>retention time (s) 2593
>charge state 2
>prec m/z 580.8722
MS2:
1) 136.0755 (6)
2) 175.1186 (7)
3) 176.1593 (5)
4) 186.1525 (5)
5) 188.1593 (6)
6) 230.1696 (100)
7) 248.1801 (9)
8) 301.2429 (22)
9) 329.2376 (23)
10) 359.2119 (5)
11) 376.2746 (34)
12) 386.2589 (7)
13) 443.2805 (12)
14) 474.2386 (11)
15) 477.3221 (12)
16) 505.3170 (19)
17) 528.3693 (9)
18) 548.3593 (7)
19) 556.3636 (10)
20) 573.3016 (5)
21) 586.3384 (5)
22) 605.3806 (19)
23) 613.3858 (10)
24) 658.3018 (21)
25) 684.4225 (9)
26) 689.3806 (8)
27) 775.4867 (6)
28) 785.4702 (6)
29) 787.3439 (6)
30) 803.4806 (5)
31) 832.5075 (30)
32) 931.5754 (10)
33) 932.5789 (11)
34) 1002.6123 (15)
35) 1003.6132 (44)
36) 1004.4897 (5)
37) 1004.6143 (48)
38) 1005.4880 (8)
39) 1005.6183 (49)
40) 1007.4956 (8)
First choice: [+229.1629]-VGGLGATK[+229.1629], 0.99
Molecular formula: C46[13C]8H95N11[15N]2O14
Precursor error: -2.8 ppm
Share of listed intensity explained: 50%
Bonds covered: 7 of 7
Source protein: ADP-ribosylation factor GTPase activating protein 3, isoform H (ArfGAP3, A8JNX0)
Protein's organism: Drosophila melanogaster
Measured neutral mass: 1159.730 Da
Order not fixed by the main ion series: none
Annotated peaks: y1 +K[+229.1629] (376.2746), y2 +T (477.3221), y3 +A (548.3593), y4 +G (605.3806), y6 +GL (775.4867), y7 +G (832.5075), b1 +[+229.1629]-V (329.2376), b2 +G (386.2589), b3 +G (443.2805), b4 +L (556.3636), b5 +G (613.3858), b6 +A (684.4225), b7 +T (785.4702), a1 (301.2429), a4 (528.3693), tag ion (230.1696)

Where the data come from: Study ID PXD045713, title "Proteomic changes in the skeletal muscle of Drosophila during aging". Sample from Drosophila melanogaster. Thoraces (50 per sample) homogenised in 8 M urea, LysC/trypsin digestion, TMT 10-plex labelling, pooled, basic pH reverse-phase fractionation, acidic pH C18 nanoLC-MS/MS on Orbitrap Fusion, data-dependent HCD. Sample details: run type: fraction series; strain: w1118; material: thorax (skeletal muscle), male; mixed conditions: age 1 week and 8 weeks; fraction: 3. Digestion: trypsin. Run on Orbitrap Fusion, fragmented with HCD.